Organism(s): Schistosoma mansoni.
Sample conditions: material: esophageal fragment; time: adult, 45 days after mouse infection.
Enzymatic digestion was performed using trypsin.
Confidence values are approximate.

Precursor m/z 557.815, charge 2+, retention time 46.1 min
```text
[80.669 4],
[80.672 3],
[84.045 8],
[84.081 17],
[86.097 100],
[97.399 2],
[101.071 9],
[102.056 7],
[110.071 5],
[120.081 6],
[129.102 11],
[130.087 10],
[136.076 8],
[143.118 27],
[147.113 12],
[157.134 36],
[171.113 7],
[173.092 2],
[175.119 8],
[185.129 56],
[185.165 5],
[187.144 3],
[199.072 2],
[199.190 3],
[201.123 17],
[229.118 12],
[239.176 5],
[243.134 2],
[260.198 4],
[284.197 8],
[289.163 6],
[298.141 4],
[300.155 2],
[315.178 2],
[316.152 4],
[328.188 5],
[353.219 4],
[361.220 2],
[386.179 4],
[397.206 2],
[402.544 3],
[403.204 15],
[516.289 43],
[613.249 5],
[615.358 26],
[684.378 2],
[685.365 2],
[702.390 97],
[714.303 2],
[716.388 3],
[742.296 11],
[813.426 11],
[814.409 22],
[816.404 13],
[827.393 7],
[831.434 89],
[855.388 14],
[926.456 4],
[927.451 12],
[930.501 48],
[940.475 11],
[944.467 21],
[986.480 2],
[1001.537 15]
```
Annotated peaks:
84.045  immonium E-H2O
86.097  immonium L/I
102.056  immonium E
143.118  internal AV-CO
157.134  a(2)+
171.113  internal AV
175.119  y(1)+
185.129  b(2)+
201.123  internal VE-CO
229.118  internal VE
284.197  b(3)+
289.163  y(3)+
298.141  internal VES-H2O
300.155  internal AVE
316.152  internal VES
386.179  y(4)-NH3+
403.204  y(4)+
516.289  y(5)+
615.358  y(6)+
684.378  y(7)-H2O+
685.365  y(7)-NH3+
702.390  y(7)+
813.426  y(8)-H2O+
814.409  y(8)-NH3+
831.434  y(8)+
930.501  y(9)+
1001.537  y(10)+
Likeliest peptide: LAVESVLNGGR, probability 99%
Molecular formula: C47H83N15O16; Share of listed intensity explained: 74%; Source protein: guanylate kinase (A0A5K4F2K4); Residues: 86-96; Organism: Schistosoma mansoni; Precursor neutral mass: 1113.615 Da; Order not shown by the fragments: none